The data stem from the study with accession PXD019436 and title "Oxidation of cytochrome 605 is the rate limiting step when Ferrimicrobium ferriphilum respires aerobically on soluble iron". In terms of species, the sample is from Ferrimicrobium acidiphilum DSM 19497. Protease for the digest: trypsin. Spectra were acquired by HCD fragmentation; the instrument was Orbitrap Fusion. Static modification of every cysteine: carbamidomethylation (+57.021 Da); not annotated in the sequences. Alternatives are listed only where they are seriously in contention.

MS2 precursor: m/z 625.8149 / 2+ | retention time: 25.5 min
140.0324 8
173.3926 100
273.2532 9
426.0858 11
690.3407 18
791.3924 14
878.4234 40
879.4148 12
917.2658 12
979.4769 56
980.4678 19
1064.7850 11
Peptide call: ASITSTSADELR (90%)
Mods: none
Elemental formula: C50H87N15O22
Calculated mass: 1249.6150 Da
Precursor error: +0.2 ppm
Share of listed intensity explained: 41%
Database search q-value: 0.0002
From protein: Nicotinate phosphoribosyltransferase (pncB1, A0A0D8FYM0)
Protein's organism: Ferrimicrobium acidiphilum
Neutral mass: 1249.615 Da
Residues whose order the peaks leave open: A1-I3, S7-R12
Peak annotations:
y6: 690.3407
y7: 791.3924
y8: 878.4234
y9: 979.4769